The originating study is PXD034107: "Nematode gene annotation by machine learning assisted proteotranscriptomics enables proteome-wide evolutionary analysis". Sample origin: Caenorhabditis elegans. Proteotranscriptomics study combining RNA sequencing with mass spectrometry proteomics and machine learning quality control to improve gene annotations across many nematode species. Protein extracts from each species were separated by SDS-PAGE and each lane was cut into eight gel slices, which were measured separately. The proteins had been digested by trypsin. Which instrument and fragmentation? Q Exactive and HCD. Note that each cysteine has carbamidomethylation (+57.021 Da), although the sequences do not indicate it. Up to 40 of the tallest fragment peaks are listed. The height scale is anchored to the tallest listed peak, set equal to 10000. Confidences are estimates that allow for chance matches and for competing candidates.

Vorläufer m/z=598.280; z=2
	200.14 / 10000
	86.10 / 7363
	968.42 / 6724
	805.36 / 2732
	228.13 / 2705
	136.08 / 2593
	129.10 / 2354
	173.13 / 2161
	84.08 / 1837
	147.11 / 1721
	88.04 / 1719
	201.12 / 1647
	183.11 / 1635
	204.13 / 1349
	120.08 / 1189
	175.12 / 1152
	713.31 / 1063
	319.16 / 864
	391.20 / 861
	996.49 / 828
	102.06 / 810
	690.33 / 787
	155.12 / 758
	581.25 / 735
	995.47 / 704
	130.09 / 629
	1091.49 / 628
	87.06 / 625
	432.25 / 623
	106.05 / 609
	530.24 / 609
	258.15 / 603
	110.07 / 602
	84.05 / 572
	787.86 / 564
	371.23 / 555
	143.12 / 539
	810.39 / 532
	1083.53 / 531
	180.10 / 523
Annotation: 147.11 is y1, 204.13 is y2, 319.16 is y3, 432.25 is y4, 690.33 is y6, 805.36 is y7, 968.42 is y8, 228.13 is b2, 391.20 is b3, 129.10 is y1-H2O, 130.09 is y1-NH3, 87.06 is a1, 200.14 is a2, 84.05 is immonium E-H2O, 84.08 is immonium K-NH3, 86.10 is immonium L/I, 88.04 is immonium D, 102.06 is immonium E, 136.08 is immonium Y
Possible identities:
  NLYDEELDGK: 0.99
Calculated mass: 1194.5404 Da; Bonds covered: 7 of 9; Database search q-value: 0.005; Observed mass: 1194.545 Da; Peptide ends: one end was not made by the enzyme